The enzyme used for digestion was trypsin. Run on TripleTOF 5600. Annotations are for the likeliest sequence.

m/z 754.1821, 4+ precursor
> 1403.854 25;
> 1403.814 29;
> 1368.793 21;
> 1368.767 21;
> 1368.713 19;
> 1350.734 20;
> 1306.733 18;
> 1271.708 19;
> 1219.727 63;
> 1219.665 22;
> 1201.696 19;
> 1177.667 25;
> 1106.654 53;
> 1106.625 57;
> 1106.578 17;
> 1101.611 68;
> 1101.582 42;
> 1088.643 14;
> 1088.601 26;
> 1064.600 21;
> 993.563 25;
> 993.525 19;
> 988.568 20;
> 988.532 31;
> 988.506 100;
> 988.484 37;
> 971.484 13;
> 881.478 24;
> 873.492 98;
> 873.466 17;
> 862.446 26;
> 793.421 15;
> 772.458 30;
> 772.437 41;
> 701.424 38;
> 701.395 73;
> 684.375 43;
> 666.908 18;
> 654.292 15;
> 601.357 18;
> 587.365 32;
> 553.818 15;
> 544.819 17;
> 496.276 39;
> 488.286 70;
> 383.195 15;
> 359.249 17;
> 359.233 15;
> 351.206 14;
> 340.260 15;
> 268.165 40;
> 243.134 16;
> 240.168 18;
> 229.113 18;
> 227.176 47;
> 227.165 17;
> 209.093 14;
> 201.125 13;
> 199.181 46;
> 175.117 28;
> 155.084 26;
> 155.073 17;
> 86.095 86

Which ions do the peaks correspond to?
- 175.117: y1
- 488.286: y4
- 701.395: y6
- 351.206: y6++
- 772.437: y7
- 873.466: y8
- 988.506: y9
- 1101.582: y10
- 1271.708: y12
- 1368.767: y13
- 227.176: b2
- 340.260: b3
- 1106.625: b10
- 553.818: b10++
- 1219.727: b11
- 666.908: b12++
- 1403.814: b13
- 684.375: y6-NH3
- 971.484: y9-NH3
- 1350.734: y13-H2O
- 1088.601: b10-H2O
- 544.819: b10-H2O++
- 1201.696: b11-H2O
- 601.357: b11-H2O++
- 199.181: a2
- 155.084: internal-PG
- 201.125: internal-LS
- 243.134: internal-LE
- 268.165: internal-PGI
- 496.276: internal-PGILD
- 86.095: Imm-L/I

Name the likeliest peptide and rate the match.
LLLLDLSHNSLLALEPGILDTANVEALR
Estimated probability: 99%
Runners-up: nothing close

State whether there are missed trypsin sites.
None present.

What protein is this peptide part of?
Vasorin (VASN, Q6EMK4), residues 171 to 198.

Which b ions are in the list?
b2, b3, b10, b11, b12 and b13.